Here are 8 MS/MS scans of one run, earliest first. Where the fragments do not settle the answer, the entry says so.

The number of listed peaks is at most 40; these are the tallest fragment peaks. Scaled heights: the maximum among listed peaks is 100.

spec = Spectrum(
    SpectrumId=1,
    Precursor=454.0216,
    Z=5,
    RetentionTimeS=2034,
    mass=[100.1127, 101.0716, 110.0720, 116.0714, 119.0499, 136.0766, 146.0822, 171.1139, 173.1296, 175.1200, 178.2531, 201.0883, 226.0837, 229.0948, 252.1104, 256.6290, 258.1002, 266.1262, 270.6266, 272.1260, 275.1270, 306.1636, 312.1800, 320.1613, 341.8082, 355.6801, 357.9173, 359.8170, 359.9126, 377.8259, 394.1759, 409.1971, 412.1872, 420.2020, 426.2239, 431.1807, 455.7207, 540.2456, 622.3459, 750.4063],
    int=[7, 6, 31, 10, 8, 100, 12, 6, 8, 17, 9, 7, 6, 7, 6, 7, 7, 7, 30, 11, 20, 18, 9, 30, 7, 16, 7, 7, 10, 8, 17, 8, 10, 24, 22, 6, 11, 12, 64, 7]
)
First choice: HHHQVAEAYSGGNQQPVNHR
Reliability: 99%
Peak annotations:
101.0716,imm(Q)
110.0720,imm(H)
136.0766,imm(Y)
171.1139,internal VA
175.1200,y1
201.0883,internal AE
229.0948,internal GGN
252.1104,internal NH
266.1262,internal HQ
270.6266,b4^2
272.1260,internal AEA
275.1270,b2
312.1800,y2
320.1613,b5^2
355.6801,b6^2
394.1759,b3-H2O
409.1971,y3-NH3
412.1872,b3
420.2020,b7^2
426.2239,y3
455.7207,b8^2
540.2456,b4
622.3459,y5
750.4063,y6

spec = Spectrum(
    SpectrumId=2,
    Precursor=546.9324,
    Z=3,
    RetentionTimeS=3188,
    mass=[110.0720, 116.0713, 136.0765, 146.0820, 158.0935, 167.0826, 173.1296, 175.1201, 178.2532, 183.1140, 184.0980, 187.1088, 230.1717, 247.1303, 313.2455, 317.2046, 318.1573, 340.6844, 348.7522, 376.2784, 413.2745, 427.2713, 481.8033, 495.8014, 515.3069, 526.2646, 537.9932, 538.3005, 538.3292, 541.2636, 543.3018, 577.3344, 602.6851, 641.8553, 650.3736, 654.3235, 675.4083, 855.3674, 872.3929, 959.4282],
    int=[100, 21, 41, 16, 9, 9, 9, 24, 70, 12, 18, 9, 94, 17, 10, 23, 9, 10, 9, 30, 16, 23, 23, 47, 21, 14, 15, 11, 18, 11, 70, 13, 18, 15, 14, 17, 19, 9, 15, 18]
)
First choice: [TMT6plex]-SPEHSW[Dioxidation]QTSYR
Reliability: 90%
Peak annotations:
110.0720,imm(H)
136.0765,imm(Y)
158.0935,y1-NH3
175.1201,y1
230.1717,tag ion
317.2046,b1
340.6844,b4^2
515.3069,a3
526.2646,y4
543.3018,b3
654.3235,y5
855.3674,y6-NH3
872.3929,y6
959.4282,y7

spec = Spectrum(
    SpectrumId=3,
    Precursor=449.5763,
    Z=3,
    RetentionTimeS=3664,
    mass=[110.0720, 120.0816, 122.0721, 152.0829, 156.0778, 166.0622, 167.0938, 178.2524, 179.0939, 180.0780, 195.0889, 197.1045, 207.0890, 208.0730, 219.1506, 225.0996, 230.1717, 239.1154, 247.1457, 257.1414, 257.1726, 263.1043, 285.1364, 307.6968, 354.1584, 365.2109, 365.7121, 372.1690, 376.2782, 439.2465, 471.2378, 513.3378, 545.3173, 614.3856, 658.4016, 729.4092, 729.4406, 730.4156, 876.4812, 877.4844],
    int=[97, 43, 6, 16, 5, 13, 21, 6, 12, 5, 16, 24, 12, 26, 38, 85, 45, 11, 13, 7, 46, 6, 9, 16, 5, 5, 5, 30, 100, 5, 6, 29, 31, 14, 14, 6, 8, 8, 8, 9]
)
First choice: SHFVFDTHK[TMT6plex]
Reliability: 99%
Peak annotations:
110.0720,imm(H)
120.0816,imm(F)
197.1045,a2
207.0890,b2-H2O
219.1506,internal FV-CO
225.0996,b2
230.1717,tag ion
239.1154,internal TH
247.1457,internal FV
257.1414,internal HF-CO
257.1726,y2^2
263.1043,internal FD
285.1364,internal HF
307.6968,y3^2
354.1584,b3-H2O
365.2109,y4^2
372.1690,b3
376.2782,y1
471.2378,b4
513.3378,y2
614.3856,y3
729.4092,y4
876.4812,y5
877.4844,y5 13C

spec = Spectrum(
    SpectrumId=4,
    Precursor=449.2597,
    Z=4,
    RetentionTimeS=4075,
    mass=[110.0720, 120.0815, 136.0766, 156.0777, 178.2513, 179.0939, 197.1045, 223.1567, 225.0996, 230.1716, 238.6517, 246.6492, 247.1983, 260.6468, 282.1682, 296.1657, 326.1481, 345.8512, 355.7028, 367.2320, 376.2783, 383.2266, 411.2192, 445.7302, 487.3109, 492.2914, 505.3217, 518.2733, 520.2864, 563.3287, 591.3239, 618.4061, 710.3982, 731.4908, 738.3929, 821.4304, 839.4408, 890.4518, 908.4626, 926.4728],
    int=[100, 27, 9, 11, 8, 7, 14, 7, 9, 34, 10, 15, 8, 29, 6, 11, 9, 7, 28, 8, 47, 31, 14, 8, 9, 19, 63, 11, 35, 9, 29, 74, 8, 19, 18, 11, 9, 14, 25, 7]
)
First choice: [TMT6plex]-H[Oxidation]HAFTSHILEK[TMT6plex]
Reliability: 50%
Next best: [TMT6plex]-HH[Oxidation]AFTSHILEK[TMT6plex] [25%]
Peak annotations (best match):
110.0720,imm(H)
120.0815,imm(F)
197.1045,internal SH-CO
225.0996,internal SH
230.1716,tag ion
260.6468,b2^2
296.1657,b3^2
326.1481,internal TSH
376.2783,y1
383.2266,b1
411.2192,b5-H2O^2
487.3109,y2-H2O
492.2914,a2
505.3217,y2
520.2864,b2
563.3287,a3
591.3239,b3
618.4061,y3
710.3982,a4
731.4908,y4
738.3929,b4
821.4304,b5-H2O
839.4408,b5
908.4626,b6-H2O
926.4728,b6

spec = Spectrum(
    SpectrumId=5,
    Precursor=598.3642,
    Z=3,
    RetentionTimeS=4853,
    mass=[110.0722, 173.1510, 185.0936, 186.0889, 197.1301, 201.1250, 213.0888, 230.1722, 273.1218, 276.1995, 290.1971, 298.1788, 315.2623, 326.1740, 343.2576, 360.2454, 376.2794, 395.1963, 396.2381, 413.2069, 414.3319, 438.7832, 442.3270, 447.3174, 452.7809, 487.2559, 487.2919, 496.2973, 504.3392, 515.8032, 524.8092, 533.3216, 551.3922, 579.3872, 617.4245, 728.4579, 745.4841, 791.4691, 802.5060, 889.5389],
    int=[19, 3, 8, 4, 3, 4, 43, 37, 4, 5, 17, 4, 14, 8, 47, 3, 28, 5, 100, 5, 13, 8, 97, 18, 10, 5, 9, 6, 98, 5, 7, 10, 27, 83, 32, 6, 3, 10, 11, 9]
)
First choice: [TMT6plex]-LVHPDLSGQIGAK[TMT6plex]
Reliability: 99%
Peak annotations:
110.0722,imm(H)
185.0936,internal PD-CO
186.0889,internal GQ
201.1250,internal LS
213.0888,internal PD
230.1722,tag ion
273.1218,internal SGQ
290.1971,b3^2
315.2623,a1
326.1740,internal PDL
343.2576,b1
376.2794,y1
396.2381,b5^2
413.2069,internal PDLS
414.3319,a2
442.3270,b2
447.3174,y2
452.7809,b6^2
487.2919,b7-H2O^2
496.2973,b7^2
504.3392,y3
515.8032,b8-H2O^2
524.8092,b8^2
551.3922,a3
579.3872,b3
617.4245,y4
728.4579,y5-NH3
745.4841,y5
791.4691,b5
802.5060,y6
889.5389,y7

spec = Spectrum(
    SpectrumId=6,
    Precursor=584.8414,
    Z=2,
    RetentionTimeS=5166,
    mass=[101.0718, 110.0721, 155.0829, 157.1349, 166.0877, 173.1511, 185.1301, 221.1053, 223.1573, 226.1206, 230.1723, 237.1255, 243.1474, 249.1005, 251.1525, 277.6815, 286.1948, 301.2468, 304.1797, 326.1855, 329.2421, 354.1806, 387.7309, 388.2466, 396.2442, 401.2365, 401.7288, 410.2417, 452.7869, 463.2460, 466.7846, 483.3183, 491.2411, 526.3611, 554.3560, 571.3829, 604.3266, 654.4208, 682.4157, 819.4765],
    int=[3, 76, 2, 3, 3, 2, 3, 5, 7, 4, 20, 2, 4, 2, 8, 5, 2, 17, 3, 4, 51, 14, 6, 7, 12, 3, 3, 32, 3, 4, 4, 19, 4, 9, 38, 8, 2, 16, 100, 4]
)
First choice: [TMT6plex]-VPGAQHLAF
Reliability: 99%
Peak annotations:
101.0718,imm(Q)
110.0721,imm(H)
155.0829,internal PG
157.1349,internal LA-CO
166.0877,y1
185.1301,internal LA
223.1573,internal HL-CO
226.1206,internal PGA
230.1723,tag ion
237.1255,y2
251.1525,internal HL
301.2468,a1
329.2421,b1
354.1806,internal PGAQ
401.2365,b6-H2O^2
401.7288,b6-NH3^2
410.2417,b6^2
466.7846,b7^2
483.3183,b3
491.2411,internal PGAQH
526.3611,a4
554.3560,b4
604.3266,internal PGAQHL
654.4208,a5
682.4157,b5
819.4765,b6

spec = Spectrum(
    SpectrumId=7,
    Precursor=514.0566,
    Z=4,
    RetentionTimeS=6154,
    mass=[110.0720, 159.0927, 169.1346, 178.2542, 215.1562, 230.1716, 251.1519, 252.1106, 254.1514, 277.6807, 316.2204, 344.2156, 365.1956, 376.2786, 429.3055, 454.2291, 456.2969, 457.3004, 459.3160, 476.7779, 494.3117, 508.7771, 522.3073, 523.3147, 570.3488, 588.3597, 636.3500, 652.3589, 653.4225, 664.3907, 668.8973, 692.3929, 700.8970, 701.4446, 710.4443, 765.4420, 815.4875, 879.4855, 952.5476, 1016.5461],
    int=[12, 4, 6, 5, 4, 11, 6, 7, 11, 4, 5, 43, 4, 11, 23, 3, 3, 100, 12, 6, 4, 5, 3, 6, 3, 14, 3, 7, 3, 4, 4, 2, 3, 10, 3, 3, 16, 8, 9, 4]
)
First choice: [TMT6plex]-NIPVGTLLHNIEM[Oxidation]K[TMT6plex]
Reliability: 99%
Peak annotations:
110.0720,imm(H)
230.1716,tag ion
251.1519,internal LH
252.1106,internal HN
254.1514,internal PVG
316.2204,a1
344.2156,b1
365.1956,internal LHN
376.2786,y1
429.3055,a2
457.3004,b2
459.3160,y2-CH4SO
476.7779,y6-CH4SO^2
508.7771,y6^2
523.3147,y2
588.3597,y3-CH4SO
652.3589,y3
653.4225,b4
668.8973,y10-CH4SO^2
700.8970,y10^2
701.4446,y4-CH4SO
710.4443,b5
765.4420,y4
815.4875,y5-CH4SO
879.4855,y5
952.5476,y6-CH4SO
1016.5461,y6

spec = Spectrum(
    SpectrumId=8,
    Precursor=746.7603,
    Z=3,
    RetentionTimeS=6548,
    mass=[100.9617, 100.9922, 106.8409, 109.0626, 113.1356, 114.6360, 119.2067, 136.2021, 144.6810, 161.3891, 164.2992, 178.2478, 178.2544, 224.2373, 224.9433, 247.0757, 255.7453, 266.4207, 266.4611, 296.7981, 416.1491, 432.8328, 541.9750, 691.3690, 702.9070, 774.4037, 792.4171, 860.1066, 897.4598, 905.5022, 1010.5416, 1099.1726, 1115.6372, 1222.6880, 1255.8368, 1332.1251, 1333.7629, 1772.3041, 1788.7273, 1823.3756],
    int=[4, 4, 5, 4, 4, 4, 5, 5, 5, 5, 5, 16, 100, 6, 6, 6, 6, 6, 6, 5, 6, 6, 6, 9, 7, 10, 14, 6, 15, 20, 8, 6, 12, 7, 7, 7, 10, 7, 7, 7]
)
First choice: [TMT6plex]-QGIM[Dioxidation]TLPLILALHQSGER
Reliability: 35%
Peak annotations:
691.3690,b4
774.4037,b5-H2O
792.4171,b5
897.4598,y8
905.5022,b6
1010.5416,y9
1115.6372,b8
1333.7629,y12

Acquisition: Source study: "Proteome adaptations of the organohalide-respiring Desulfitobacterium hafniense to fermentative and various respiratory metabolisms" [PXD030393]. Organism of origin: Desulfitobacterium hafniense DCB-2. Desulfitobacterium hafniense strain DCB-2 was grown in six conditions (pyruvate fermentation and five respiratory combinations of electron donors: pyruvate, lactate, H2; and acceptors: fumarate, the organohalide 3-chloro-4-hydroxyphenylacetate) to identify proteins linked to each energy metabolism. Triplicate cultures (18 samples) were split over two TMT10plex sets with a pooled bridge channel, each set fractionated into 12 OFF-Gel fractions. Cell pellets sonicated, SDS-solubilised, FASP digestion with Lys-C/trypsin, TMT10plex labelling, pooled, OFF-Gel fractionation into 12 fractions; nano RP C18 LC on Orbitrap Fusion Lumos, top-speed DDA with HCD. Experimental condition: strain: DCB-2; material: cells; extract: OFF-Gel peptide fraction; fraction: 09. The peptides result from digestion with trypsin. Acquisition: HCD on Orbitrap Fusion Lumos.